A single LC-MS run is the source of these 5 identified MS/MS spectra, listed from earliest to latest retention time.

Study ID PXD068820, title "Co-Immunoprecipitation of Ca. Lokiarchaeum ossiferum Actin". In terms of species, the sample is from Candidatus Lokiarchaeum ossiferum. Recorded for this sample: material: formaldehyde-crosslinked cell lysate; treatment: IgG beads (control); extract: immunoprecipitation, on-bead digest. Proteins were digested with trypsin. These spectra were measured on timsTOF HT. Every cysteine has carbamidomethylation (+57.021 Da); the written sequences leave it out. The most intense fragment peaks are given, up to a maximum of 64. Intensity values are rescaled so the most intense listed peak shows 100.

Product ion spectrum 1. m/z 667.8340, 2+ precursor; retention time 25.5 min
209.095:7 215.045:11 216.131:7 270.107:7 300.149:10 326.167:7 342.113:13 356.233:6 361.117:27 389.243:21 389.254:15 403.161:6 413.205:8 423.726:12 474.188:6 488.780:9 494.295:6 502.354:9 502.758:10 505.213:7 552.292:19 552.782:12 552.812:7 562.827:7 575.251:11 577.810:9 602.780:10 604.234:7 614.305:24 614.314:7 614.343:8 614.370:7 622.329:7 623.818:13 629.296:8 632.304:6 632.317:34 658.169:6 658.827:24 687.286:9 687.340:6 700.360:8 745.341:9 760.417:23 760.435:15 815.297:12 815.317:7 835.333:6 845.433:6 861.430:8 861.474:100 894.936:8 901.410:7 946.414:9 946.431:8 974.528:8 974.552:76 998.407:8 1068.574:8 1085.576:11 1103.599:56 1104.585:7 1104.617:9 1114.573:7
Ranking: {"ACELTEEINKK": "99%"}
Residues whose order the peaks leave open: E6-I8, N9-K11
Ion assignments: int(INK) = 356.233, b3 = 361.117, y3 = 389.254, y9 2+ = 552.292, b5 = 575.251, y5-NH3 = 614.343, y10 2+ = 632.317, prec-H2O 2+ = 658.827, y6 = 760.417, b7-H2O = 815.317, y7 = 861.474, b8 = 946.414, y8 = 974.552, y9-H2O = 1085.576, y9 = 1103.599

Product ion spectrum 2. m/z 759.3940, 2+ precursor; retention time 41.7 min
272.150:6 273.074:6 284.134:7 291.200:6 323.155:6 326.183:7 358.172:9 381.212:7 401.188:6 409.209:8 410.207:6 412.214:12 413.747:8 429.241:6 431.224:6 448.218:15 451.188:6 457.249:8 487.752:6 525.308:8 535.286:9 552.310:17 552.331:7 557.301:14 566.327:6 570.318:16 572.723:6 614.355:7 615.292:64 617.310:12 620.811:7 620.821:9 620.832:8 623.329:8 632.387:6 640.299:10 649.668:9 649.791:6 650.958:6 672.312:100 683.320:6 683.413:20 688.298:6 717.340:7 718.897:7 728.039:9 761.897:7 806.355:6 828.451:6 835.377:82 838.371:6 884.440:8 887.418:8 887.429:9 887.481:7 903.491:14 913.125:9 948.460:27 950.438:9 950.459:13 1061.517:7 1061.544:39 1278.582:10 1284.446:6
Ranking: {"SVNGVLLYGPPGCGK": "90%"}
Residues whose order the peaks leave open: S1-G4, P10-K15
Ion assignments: b4 = 358.172, b6-H2O = 552.310, b6 = 570.318, y6 = 615.292, y7 = 672.312, b7 = 683.413, y8 = 835.377, b9 = 903.491, y9 = 948.460, y10 = 1061.544

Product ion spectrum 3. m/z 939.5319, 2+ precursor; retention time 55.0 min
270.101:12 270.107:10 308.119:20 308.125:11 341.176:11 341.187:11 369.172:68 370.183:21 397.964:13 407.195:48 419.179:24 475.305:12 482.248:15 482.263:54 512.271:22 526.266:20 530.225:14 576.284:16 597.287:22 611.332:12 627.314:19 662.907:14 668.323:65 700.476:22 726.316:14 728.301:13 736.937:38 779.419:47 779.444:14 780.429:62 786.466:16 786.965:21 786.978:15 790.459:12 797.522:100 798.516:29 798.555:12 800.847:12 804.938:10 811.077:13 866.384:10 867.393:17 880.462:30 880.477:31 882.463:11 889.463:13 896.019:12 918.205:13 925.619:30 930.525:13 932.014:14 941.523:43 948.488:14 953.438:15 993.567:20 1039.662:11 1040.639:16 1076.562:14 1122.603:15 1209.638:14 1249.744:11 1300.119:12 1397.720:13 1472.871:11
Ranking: {"SGYVFGDINKPLLLSVR": "99%"}
Residues whose order the peaks leave open: G2-Y3, G6-D7, L12-R17
Ion assignments: b3 = 308.125, b4 = 407.195, y12 2+ = 662.907, y6 = 700.476, b7 = 726.316, y7 = 797.522, y16 2+ = 896.019, y8 = 925.619, prec-H2O 2+ = 930.525, b9 = 953.438, y9 = 1039.662, y11-H2O = 1249.744

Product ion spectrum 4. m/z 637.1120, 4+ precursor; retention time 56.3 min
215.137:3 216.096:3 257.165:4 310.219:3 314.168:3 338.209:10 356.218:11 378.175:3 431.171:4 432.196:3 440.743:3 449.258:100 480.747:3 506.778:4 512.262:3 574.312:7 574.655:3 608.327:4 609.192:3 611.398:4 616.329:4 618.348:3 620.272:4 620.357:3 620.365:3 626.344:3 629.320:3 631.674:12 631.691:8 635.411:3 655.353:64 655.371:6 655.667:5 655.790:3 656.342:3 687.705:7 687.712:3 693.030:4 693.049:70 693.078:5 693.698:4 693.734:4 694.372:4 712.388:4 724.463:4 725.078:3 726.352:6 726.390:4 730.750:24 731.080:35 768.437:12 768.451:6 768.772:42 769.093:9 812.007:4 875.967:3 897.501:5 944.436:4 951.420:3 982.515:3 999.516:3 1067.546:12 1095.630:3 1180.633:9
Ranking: {"EIILIAATNRPDILDPALMRPGR": "90%"}
Residues whose order the peaks leave open: E1-I2, N9-L14, P16-L18, M19-R23
Ion assignments: a2 = 215.137, int(TN) = 216.096, b3-H2O = 338.209, b3 = 356.218, y8-NH3 2+ = 440.743, y8 2+ = 449.258, y9 2+ = 506.778, y15 3+ = 574.312, y5 = 616.329, y17 3+ = 631.674, b6-H2O = 635.411, y18 3+ = 655.353, y19 3+ = 693.049, y6-NH3 = 712.388, b7 = 724.463, y20 3+ = 730.750, y20 3+ 13C = 731.080, y21 3+ = 768.437, y8 = 897.501, y18 2+ = 982.515, y20 2+ = 1095.630

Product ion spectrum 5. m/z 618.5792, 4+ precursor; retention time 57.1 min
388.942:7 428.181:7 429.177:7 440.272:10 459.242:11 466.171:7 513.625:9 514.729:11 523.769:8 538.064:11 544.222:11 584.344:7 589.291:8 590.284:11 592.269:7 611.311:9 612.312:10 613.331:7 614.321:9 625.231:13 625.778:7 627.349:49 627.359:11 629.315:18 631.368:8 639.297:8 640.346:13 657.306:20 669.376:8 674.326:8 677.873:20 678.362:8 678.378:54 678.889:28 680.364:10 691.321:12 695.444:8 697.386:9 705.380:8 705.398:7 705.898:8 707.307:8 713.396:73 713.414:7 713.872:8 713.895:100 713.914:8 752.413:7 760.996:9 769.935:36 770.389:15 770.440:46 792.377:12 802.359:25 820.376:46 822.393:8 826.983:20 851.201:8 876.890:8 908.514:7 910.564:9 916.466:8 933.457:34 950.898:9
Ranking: {"IEGEDLYLIATSEQTLAALHRK": "90%"}
Residues whose order the peaks leave open: I1-D5, S12-L19, H20-K22
Ion assignments: y3 = 440.272, y14 3+ = 513.625, b5 = 544.222, prec-NH3 4+ = 614.321, y11 2+ = 627.349, a6 = 629.315, b6-H2O = 639.297, b6 = 657.306, y12 2+ = 677.873, y13 2+ = 713.396, y13 2+ 13C = 713.895, y14 2+ = 769.935, y14 2+ 13C = 770.440, a7 = 792.377, b7-H2O = 802.359, b7 = 820.376, b8 = 933.457